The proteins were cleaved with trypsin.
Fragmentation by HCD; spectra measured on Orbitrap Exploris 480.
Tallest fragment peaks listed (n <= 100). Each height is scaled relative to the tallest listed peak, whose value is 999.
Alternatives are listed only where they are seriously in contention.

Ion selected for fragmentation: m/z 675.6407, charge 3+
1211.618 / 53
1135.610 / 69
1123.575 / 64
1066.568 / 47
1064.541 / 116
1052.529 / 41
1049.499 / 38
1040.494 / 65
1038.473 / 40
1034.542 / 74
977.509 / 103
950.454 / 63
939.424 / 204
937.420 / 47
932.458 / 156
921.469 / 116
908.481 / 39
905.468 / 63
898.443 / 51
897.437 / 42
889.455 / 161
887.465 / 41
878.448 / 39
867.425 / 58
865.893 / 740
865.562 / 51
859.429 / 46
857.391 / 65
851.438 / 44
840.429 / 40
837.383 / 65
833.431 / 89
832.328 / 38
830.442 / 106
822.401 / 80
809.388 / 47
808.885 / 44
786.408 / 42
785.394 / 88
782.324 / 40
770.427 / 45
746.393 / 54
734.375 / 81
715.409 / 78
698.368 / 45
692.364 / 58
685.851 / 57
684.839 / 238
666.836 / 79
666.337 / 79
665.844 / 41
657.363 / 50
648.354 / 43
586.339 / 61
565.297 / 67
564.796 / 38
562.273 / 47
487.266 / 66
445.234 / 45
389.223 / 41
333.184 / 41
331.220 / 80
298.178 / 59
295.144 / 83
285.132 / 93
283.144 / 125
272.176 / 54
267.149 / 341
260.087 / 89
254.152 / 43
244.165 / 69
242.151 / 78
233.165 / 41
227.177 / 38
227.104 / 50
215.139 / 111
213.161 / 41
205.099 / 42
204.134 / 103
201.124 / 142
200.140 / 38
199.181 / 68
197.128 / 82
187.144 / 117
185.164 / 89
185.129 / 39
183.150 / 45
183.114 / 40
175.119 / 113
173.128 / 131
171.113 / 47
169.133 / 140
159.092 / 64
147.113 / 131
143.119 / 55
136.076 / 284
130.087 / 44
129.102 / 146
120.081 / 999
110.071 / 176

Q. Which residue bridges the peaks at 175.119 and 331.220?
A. The residue matching the gap of 156.101 is arginine (R), residue mass 156.101.

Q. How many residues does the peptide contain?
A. Residue count: 17.

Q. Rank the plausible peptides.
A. FFGGC[Methylthio]VPEMVLTHDDRR
Assignment confidence: 99%

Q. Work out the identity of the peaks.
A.
immonium H: 110.071
immonium F: 120.081
y1: 175.119
a2: 267.149
b2: 295.144
y2: 331.220
y11(2+): 684.839
y12(2+): 734.375
y14(2+): 837.383
y15(2+): 865.893
y16(2+): 939.424

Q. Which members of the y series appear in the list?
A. y1, y2, y11, y12, y14, y15 and y16.

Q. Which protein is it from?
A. Methionine--tRNA ligase, cytoplasmic (Mars1, D3Z941), residues 666 to 682.